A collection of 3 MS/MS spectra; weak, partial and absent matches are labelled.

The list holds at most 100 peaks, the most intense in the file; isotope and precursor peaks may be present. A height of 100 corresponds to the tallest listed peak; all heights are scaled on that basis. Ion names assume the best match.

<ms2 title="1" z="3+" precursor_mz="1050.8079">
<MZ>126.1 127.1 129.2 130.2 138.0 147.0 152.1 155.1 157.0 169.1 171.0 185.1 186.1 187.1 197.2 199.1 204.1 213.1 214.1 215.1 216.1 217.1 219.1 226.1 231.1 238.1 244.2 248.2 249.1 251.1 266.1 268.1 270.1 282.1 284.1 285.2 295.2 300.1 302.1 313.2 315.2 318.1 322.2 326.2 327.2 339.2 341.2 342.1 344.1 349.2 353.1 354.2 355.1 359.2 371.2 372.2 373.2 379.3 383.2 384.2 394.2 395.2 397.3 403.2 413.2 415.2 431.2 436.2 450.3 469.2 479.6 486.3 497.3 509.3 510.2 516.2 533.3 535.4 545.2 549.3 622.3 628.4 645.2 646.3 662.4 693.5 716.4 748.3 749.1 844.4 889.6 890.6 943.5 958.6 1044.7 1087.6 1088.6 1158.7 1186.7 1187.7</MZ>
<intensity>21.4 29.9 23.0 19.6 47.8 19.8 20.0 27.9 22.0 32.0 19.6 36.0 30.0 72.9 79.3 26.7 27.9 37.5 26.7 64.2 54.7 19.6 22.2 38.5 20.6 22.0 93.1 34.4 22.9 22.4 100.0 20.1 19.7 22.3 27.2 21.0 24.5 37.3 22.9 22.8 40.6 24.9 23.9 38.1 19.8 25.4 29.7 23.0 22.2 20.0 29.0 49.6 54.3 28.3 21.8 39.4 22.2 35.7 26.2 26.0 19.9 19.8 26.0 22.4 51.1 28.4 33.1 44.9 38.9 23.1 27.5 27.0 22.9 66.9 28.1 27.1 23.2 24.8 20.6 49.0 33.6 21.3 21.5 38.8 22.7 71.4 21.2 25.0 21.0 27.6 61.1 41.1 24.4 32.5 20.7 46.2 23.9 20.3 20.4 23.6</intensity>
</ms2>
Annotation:
  147.0 y1
  244.2 y2
  372.2 y3
  509.3 y4
  622.3 y5
  693.5 y6
  889.6 y8
  1187.7 y21^2+
  215.1 b2
  344.1 b3
  431.2 b4
  354.2 y3-H2O
  958.6 y9-H3PO4
  1087.6 y10-H3PO4
  1186.7 y11-H3PO4
  197.2 b2-H2O
  326.2 b3-H2O
  413.2 b4-H2O
  187.1 a2
  403.2 a4
  510.2 y4 13C
  890.6 y8 13C
  1088.6 y10-H3PO4 13C
Putative peptide: LTESMTNVLEGDSMDQDVES(+79.97)PVAIHQPK
Confidence: 99%
Elemental formula: C128H209N34O52PS2
Bonds covered: 11 of 27
From protein: G protein-activated inward rectifier potassium channel 2 (Kcnj6, P48542)
Location: 6-33
Precursor neutral mass: 3149.402 Da
Stretches of unproven order: L1-T2, M5-N7, V8-S20, P21-V22

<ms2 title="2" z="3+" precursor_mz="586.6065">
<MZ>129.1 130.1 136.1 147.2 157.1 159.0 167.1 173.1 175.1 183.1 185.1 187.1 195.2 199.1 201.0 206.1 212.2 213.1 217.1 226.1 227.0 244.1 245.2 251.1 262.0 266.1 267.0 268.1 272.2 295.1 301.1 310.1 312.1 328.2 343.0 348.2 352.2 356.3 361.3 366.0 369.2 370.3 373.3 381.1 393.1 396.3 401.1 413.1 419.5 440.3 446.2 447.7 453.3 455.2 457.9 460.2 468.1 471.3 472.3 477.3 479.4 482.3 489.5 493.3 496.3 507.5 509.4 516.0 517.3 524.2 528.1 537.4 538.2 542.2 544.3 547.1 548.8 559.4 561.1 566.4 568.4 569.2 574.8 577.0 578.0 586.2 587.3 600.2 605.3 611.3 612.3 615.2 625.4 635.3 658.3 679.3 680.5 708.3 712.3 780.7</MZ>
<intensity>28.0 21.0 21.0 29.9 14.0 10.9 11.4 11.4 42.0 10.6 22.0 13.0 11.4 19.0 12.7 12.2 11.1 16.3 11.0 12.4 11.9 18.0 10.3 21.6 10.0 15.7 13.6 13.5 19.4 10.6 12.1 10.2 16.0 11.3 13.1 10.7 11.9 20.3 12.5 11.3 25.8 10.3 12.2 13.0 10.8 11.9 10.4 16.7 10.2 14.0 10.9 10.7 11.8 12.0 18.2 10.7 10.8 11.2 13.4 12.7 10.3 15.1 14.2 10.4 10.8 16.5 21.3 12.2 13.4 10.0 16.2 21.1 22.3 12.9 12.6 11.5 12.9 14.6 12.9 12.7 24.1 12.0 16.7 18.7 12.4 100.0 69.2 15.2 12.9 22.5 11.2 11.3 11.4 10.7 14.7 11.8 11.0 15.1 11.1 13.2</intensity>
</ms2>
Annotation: none
Putative peptide: unassigned
Precursor neutral mass: 1756.798 Da

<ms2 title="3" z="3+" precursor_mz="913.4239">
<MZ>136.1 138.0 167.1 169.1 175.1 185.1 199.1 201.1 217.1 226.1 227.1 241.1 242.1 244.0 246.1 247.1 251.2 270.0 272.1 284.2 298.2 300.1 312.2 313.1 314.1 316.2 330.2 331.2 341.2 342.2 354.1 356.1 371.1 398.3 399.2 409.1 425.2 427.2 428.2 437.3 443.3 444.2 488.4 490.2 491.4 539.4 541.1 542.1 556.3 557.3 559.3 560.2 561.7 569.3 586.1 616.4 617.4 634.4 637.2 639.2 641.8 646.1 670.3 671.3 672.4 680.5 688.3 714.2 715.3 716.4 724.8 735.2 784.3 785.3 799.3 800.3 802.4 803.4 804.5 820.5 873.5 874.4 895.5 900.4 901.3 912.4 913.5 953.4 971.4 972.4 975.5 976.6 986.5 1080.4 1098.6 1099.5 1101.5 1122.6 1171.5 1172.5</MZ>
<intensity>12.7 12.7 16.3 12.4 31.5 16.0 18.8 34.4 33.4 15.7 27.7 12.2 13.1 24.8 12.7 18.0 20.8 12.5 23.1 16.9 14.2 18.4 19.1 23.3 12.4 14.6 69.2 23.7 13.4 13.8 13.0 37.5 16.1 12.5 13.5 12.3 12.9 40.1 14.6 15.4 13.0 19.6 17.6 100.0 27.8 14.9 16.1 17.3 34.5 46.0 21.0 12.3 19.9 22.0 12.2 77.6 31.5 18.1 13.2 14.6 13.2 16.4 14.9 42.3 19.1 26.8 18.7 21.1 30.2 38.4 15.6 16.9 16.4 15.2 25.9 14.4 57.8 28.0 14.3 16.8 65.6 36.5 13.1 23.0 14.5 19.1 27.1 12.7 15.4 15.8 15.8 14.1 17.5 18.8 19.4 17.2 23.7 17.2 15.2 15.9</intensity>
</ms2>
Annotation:
  175.1 y1
  246.1 y2
  490.2 y4
  714.2 y6
  900.4 y8
  971.4 y9
  217.1 b2
  330.2 b3
  443.3 b4
  557.3 b5
  559.3 y5-H3PO4
  639.2 y5-H2O
  616.4 y6-H3PO4
  715.3 y7-H3PO4
  802.4 y8-H3PO4
  873.5 y9-H3PO4
  953.4 y9-H2O
  986.5 y10-H3PO4
  1101.5 y11-H3PO4
  425.2 b4-H2O
  491.4 y4 13C
  617.4 y6-H3PO4 13C
  803.4 y8-H3PO4 13C
  874.4 y9-H3PO4 13C
  901.3 y8 13C
Putative peptide: TDLLNPEEAEDQLADIASVGS(+79.97)PFAR
Confidence: 98%
Elemental formula: C114H181N30O46P
Bonds covered: 10 of 24
From protein: Voltage-dependent P/Q-type calcium channel subunit alpha-1A (Cacna1a, P97445)
Location: 433-457
Precursor neutral mass: 2737.250 Da
Stretches of unproven order: T1-D2, P6-I16, S18-V19, G20-S21, P22-F23

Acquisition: Sample: Mus musculus. Mass spectrometer: Orbitrap Fusion Lumos. Fragment masses are of low resolution, good to about 0.5 m/z.